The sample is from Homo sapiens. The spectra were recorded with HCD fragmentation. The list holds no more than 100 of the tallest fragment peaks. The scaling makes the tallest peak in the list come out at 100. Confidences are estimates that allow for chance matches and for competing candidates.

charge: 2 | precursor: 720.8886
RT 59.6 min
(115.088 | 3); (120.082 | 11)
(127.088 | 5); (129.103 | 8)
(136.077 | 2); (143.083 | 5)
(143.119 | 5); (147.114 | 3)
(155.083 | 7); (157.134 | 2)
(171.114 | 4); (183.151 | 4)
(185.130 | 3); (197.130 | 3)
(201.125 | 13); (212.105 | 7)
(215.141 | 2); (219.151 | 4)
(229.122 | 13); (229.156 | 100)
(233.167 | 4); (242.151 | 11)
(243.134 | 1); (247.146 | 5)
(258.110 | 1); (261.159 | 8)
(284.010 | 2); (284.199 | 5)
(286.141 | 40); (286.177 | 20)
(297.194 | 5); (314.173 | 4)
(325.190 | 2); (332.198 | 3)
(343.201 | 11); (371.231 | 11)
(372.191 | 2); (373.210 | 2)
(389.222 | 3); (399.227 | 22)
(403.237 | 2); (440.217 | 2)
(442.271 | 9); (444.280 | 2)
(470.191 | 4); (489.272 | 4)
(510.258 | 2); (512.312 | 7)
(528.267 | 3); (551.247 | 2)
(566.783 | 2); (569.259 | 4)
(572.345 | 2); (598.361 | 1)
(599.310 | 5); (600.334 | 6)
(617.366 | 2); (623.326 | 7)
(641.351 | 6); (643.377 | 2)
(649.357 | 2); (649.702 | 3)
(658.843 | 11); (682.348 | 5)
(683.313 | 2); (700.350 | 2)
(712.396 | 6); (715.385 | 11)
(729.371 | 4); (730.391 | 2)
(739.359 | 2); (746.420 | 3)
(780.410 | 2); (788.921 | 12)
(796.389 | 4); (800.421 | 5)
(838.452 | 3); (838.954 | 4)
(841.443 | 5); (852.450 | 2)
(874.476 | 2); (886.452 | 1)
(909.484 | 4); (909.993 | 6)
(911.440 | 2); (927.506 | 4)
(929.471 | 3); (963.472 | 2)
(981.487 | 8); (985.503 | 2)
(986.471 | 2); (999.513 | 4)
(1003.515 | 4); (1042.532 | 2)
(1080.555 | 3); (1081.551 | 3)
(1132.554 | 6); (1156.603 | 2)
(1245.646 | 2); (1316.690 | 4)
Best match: DLGIIEAEGTVGGPL
Confidence in the match: confident, 99%
Modified residues: none; Molecular formula: C63H105N15O23; Intensity explained: 59%; Backbone bonds with an ion: 11 of 14; Protein: Centrosomal protein 43 (CEP43, O95684); Location: 113-127; Residues the ladder does not order: D1-L2, G9-T10, P14-L15
Marked peaks:
ion	m/z
internal-GP-CO	127.088
internal-LG-CO	143.119
internal-GP	155.083
internal-LG	171.114
a_2	201.125
internal-GGP	212.105
internal-IE-CO	215.141
b_2	229.122
y_2	229.156
internal-IE	243.134
internal-AEG	258.110
internal-LGI	284.199
b_3	286.141
y_3	286.177
internal-IEA	314.173
y_4-H2O	325.190
y_4	343.201
a_4	371.231
b_4	399.227
y_5	442.271
b_5	512.312
y_7	600.334
b_6	641.351
b_7	712.396
y_8	729.371
y_9	800.421
b_8	841.443
y_10-H2O	911.440
y_10	929.471
b_10-H2O	981.487
b_10	999.513
y_11	1042.532
b_11-H2O	1080.555
b_11-H2O 13C	1081.551